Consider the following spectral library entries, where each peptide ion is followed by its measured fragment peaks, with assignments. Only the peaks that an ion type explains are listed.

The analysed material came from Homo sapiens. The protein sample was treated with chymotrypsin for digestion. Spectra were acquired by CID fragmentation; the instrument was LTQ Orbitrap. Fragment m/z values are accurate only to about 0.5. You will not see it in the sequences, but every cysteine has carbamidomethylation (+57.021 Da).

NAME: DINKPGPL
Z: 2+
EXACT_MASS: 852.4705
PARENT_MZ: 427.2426
Peak m/z	I(rel)	Ion
201.1	393	a2
229.0	195	b2 or y2
343.2	33	b3
383.1	176	y4
384.2	21	y4 iso1
471.2	38	b4
511.4	102	y5
512.3	18	y5 iso1
625.3	999	y6
626.4	93	y6 iso1
//
Estimated probability: 99%

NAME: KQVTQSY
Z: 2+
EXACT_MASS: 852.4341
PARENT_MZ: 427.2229
Peak m/z	I(rel)	Ion
136.0	64	imm. Y
182.0	480	y1
251.1	114	y2-H2O
269.1	501	y2
338.1	59	b3-H2O
339.2	160	b3-NH3
356.2	876	b3
357.3	84	b3 iso1
397.1	262	y3
439.3	80	b4-H2O
457.3	278	b4
480.2	257	y4-H2O
498.2	496	y4
499.3	114	y4 iso1
567.3	75	b5-H2O
585.3	789	b5
586.4	192	b5 iso1
597.3	93	y5
654.4	98	b6-H2O
672.4	999	b6
673.4	230	b6 iso1
//
Estimated probability: 99%

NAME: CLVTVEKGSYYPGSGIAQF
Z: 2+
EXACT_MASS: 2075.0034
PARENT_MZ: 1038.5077
Peak m/z	I(rel)	Ion
555.3	35	b5-H2O
684.3	22	b6-H2O
702.4	34	b6
758.3	45	y8-H2O
759.5	21	y8-H2O iso1
776.3	999	y8
777.3	218	y8 iso1
830.4	46	b7
939.4	849	y9
940.5	249	y9 iso1
956.2	143	b18^2 or b9-H2O
974.5	63	b9
975.5	26	b9 iso1
1102.5	55	y10
1103.5	22	y10 iso1
1119.5	113	b10-H2O
1120.6	72	b10-H2O iso1
1137.5	734	b10
1138.5	228	b10 iso1
1246.5	56	y12
1247.5	35	y12 iso1
1282.5	59	b11-H2O
1300.5	834	b11
1301.5	428	b11 iso1
1374.5	41	y13
1375.6	14	y13 iso1
1454.7	15	b13
1503.6	50	y14
1504.6	31	y14 iso1
1541.8	29	b14
1542.7	20	b14 iso1
1703.6	24	y16
1704.8	23	y16 iso1
1711.7	99	b16
1712.8	62	b16 iso1
1782.7	70	b17
1783.7	41	b17 iso1
//
Estimated probability: 99%

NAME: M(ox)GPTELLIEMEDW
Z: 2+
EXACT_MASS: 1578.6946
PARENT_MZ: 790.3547
Peak m/z	I(rel)	Ion
449.2	20	y3
532.3	44	b5
580.2	255	y4
581.4	46	y4 iso1
645.4	73	b6
646.4	16	b6 iso1
691.2	54	y5-H2O
709.2	795	y5
710.3	156	y5 iso1
758.3	142	b7
759.2	46	b7 iso1
822.2	103	y6
823.3	25	y6 iso1
853.3	75	b8-H2O
854.4	14	b8-H2O iso1
871.4	999	b8
872.4	262	b8 iso1
935.3	73	y7
936.3	29	y7 iso1
1000.5	332	b9
1001.4	113	b9 iso1
1048.4	43	y8
1049.6	15	y8 iso1
1131.4	77	b10
1132.4	19	b10 iso1
1260.5	82	b11
1261.5	37	b11 iso1
//
Estimated probability: 95%
Other candidates: MGP(ox)TELLIEMEDW [5%]

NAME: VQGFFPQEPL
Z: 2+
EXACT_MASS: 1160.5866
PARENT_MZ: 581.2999
Peak m/z	I(rel)	Ion
228.2	17	b2
229.2	316	y2
267.2	21	b3-H2O
285.1	23	b3
340.2	70	y3-H2O
358.2	53	y3
404.3	45	a4
415.3	30	b4-NH3
432.2	260	b4
486.4	29	y4
551.3	226	a5
712.5	37	y6-H2O
730.4	581	y6
731.4	24	y6 iso1
804.3	241	b7
805.4	17	b7 iso1
933.4	999	b8
//
Estimated probability: 95%

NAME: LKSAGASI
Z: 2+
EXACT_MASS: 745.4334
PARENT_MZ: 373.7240
Peak m/z	I(rel)	Ion
132.2	92	y1
219.1	133	y2
242.1	444	b2
329.2	338	b3
347.1	564	y4
400.3	494	b4
401.2	90	b4 iso1
457.3	89	b5
505.3	999	y6
506.4	183	y6 iso1
528.3	196	b6
615.5	309	b7
616.4	113	b7 iso1
633.4	266	y7
//
Estimated probability: 85%
Other candidates: LKTAGSGL [5%]